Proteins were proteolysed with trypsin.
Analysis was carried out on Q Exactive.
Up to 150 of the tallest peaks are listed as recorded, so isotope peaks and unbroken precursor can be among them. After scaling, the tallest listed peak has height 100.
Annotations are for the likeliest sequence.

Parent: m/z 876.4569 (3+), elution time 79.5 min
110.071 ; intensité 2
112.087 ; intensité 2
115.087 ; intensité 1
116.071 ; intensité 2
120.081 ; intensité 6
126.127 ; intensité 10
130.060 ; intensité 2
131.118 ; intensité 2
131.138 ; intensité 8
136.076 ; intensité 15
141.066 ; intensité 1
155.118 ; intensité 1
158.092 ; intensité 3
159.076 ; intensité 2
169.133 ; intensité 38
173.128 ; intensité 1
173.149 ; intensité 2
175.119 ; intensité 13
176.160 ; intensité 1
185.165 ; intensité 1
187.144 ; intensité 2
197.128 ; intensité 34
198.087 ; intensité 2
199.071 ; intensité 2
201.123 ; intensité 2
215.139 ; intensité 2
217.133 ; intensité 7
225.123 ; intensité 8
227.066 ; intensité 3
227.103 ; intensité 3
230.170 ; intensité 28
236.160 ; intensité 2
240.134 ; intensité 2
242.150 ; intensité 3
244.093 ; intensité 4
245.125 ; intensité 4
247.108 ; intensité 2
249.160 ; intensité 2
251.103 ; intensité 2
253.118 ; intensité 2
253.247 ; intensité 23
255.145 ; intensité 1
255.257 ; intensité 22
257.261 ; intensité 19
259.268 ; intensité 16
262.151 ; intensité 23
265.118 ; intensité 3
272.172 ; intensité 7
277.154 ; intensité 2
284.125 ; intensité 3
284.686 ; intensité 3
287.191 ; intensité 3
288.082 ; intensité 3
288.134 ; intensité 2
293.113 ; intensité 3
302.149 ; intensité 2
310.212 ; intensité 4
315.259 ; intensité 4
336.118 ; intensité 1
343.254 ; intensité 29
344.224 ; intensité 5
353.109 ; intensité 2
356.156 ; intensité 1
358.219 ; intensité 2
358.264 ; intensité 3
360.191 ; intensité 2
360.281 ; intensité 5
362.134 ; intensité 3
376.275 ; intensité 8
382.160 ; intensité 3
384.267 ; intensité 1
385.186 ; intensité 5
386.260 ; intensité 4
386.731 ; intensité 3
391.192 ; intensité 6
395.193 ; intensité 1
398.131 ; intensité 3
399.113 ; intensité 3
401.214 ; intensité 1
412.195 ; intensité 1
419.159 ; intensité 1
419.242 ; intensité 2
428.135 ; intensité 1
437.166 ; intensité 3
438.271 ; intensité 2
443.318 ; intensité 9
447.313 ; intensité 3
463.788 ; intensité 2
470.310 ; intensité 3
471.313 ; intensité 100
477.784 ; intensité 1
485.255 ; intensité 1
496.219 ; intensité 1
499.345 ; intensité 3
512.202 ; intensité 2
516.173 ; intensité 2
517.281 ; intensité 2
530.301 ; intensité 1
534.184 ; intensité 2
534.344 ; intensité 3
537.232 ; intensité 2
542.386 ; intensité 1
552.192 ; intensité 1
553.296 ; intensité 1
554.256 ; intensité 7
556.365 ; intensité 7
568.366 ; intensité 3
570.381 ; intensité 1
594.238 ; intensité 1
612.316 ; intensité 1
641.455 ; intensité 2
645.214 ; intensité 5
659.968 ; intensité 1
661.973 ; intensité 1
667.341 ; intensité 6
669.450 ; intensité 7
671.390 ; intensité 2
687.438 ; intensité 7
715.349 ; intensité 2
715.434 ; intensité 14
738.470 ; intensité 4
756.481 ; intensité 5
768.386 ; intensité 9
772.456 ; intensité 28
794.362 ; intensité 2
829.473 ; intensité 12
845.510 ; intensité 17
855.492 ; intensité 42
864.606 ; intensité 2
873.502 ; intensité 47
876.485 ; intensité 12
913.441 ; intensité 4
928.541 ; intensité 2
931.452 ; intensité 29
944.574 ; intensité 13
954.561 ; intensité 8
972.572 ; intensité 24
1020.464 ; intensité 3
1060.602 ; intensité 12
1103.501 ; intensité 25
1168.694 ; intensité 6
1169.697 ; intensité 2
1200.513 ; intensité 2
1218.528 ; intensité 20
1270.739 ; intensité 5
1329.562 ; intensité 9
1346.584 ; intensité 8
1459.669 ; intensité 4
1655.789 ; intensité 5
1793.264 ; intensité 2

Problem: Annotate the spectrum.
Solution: 112.087 = imm. R-NH3 | 120.081 = imm. F | 126.127 = reporter ion | 131.138 = reporter ion | 136.076 = imm. Y | 141.066 = int GT-H2O | 158.092 = y1-NH3 | 159.076 = int GT | 169.133 = int VP-CO | 173.128 = int TV-CO | 175.119 = y1 | 187.144 = int TL-CO | 197.128 = int VP | 201.123 = int TV | 215.139 = int TL | 230.170 = tag ion | 242.150 = int IQ | 244.093 = int QD | 245.125 = y2-NH3 | 247.108 = int YT-H2O | 249.160 = int LY-CO | 262.151 = y2 | 265.118 = int YT | 277.154 = int LY | 288.082 = int DGD | 293.113 = int YE | 302.149 = int PFG | 310.212 = int PVI | 315.259 = a1 | 336.118 = int GDY | 343.254 = b1 | 391.192 = y3 | 437.166 = int GDYT | 438.271 = int PVIQ | 443.318 = a2 | 471.313 = b2 | 537.232 = y4-NH3 | 553.296 = int PVIQD | 554.256 = y4 | 568.366 = b3 | 667.341 = y5 | 687.438 = a4 | 715.434 = b4 | 768.386 = y6 | 772.456 = b5 | 845.510 = a6 | 855.492 = b6-H2O | 873.502 = b6 | 913.441 = y7-H2O | 931.452 = y7 | 944.574 = a7 | 954.561 = b7-H2O | 972.572 = b7 | 1103.501 = y9 | 1168.694 = b9 | 1169.697 = b9 13C | 1200.513 = y10-H2O | 1218.528 = y10 | 1329.562 = y11-NH3 | 1346.584 = y11 | 1459.669 = y12 | 1655.789 = y14

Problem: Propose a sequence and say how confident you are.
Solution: (+229.16)-LQPFGTVPVIQDGDYTLYESR, probability 0.99

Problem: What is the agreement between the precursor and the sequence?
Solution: m/z (calc) = 876.4567; error = +0.3 ppm.

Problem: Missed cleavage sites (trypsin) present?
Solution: No, none.